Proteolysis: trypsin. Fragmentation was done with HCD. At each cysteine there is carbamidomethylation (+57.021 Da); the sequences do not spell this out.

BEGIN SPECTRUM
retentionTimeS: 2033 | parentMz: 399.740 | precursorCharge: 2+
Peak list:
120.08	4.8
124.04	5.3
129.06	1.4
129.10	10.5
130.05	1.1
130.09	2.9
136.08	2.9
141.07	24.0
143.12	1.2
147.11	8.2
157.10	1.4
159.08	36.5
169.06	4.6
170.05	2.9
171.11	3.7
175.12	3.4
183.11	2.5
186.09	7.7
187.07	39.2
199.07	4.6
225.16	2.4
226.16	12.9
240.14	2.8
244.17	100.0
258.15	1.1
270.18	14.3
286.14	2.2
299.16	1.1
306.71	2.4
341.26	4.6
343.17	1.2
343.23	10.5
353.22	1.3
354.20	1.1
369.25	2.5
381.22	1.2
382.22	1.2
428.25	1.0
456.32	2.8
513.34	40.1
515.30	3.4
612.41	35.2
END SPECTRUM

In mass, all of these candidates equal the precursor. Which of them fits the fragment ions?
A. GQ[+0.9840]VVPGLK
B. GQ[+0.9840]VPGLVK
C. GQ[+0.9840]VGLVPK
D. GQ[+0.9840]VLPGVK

C, peptide GQ[+0.9840]VGLVPK. b and y ions with a match: 6 for A, 6 for B, 10 for C and 6 for D.

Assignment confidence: 99%
Peak labels: 147.11 (y1) | 244.17 (y2) | 343.23 (y3) | 456.32 (y4) | 513.34 (y5) | 612.41 (y6) | 306.71 (y6²⁺) | 187.07 (b2) | 286.14 (b3) | 343.17 (b4) | 129.10 (y1-H2O) | 130.09 (y1-NH3) | 226.16 (y2-H2O) | 169.06 (b2-H2O) | 170.05 (b2-NH3) | 159.08 (a2) | 258.15 (a3) | 143.12 (internal GL-CO) | 157.10 (internal VG) | 171.11 (internal GL) | 270.18 (internal VGL) | 369.25 (internal VGLV)